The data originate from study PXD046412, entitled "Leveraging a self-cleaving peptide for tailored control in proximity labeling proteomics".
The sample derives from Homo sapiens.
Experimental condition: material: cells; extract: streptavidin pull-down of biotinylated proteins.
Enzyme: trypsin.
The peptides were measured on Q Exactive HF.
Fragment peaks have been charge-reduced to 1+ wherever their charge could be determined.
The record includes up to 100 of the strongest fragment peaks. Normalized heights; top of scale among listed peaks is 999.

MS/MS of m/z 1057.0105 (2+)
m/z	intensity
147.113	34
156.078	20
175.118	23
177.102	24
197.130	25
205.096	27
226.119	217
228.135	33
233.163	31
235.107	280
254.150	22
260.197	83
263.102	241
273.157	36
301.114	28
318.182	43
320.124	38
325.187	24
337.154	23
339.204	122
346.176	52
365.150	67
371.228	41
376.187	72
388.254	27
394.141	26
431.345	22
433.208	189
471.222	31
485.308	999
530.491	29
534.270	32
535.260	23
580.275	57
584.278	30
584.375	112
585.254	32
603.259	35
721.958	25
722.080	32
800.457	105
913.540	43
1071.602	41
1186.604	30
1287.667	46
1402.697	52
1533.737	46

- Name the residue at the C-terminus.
  It is lysine (K).

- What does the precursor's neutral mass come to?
  With 1.00728 as the proton mass, (m/z − 1.00728) × 2 = 2112.006 Da.

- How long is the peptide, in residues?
  A total of 19 residues.

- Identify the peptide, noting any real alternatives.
  DFLGFMDTDSALSEVPQLK, 99%

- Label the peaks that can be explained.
  147.113 (y1 +K) | 260.197 (y2 +L) | 388.254 (y3 +Q) | 485.308 (y4 +P) | 584.375 (y5 +V) | 800.457 (y7 +SE) | 913.540 (y8 +L) | 1071.602 (y10 +SA) | 1287.667 (y12 +TD) | 1402.697 (y13 +D) | 1533.737 (y14 +M) | 263.102 (b2 +DF) | 376.187 (b3 +L) | 433.208 (b4 +G) | 580.275 (b5 +F) | 371.228 (y3-NH3) | 235.107 (a2) | 177.102 (int. GF-CO) | 197.130 (int. VP) | 205.096 (int. GF) | 226.119 (int. PQ) | 318.182 (int. FLG) | 325.187 (int. VPQ) | 339.204 (int. PQL) | 394.141 (int. FMD)

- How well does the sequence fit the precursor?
  The m/z should be 1057.0115 in theory, so the error is -1.0 ppm.

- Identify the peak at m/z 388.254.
  The m/z 388.254 peak is y3, meaning the last 3 residues (QLK), charge 1+.

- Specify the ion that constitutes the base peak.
  The m/z 485.308 peak is y4, meaning the last 4 residues (PQLK), charge 1+.

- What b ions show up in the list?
  b2, b3, b4 and b5.